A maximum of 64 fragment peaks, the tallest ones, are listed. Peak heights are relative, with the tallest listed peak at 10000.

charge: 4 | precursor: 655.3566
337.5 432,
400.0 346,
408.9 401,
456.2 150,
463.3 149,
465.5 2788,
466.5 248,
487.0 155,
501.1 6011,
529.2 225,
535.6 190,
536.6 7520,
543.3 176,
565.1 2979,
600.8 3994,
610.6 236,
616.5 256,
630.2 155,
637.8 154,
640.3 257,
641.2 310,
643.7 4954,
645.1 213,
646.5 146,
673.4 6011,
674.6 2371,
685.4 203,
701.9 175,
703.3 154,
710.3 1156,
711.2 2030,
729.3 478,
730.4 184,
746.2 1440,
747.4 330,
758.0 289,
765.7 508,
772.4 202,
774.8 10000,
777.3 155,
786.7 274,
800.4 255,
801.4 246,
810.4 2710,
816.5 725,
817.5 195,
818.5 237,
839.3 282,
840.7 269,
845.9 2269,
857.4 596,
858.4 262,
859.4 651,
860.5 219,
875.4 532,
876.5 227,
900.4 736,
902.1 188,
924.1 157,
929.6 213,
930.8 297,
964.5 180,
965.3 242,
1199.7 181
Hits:
1. (tmt)-LSVSSLLAAGAPMSSSASVPNLSSR (secure)
Elemental formula: C108[13C]4H193N30[15N]O38S | Intensity explained: 65% | Bond coverage: 11 of 24 | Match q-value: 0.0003 | From protein: E3 ubiquitin-protein ligase HECTD1 (HECTD1, Q9ULT8) | Protein positions: 1516-1540 | Species: Homo sapiens | Order not fixed by the main ion series: L1-S4, S5-L6, P12-S14, S15-A17, P20-R25
Peaks accounted for:
- b7(2+), 465.5
- b8(2+) or a3, 501.1
- b9(2+), 536.6
- b10(2+), 565.1
- b4, 616.5
- y6, 673.4
- b5-H2O, 685.4
- y14(2+), 710.3
- y15(2+), 746.2
- b14(2+), 758.0
- y7, 772.4
- y16(2+), 774.8
- y17(2+), 810.4
- b6, 816.5
- b6+i, 817.5
- y18(2+), 845.9
- y8, 859.4
- y8+i, 860.5
- b7, 929.6

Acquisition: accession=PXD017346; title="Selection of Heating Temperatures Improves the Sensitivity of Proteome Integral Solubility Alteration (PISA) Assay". Taxon: Homo sapiens. Sample conditions: material: cell line lysate. The digestion used trypsin. Mass spectrometer: Orbitrap Fusion. Fragmentation method: CID. The fragment scans are low resolution (about ±0.5 m/z).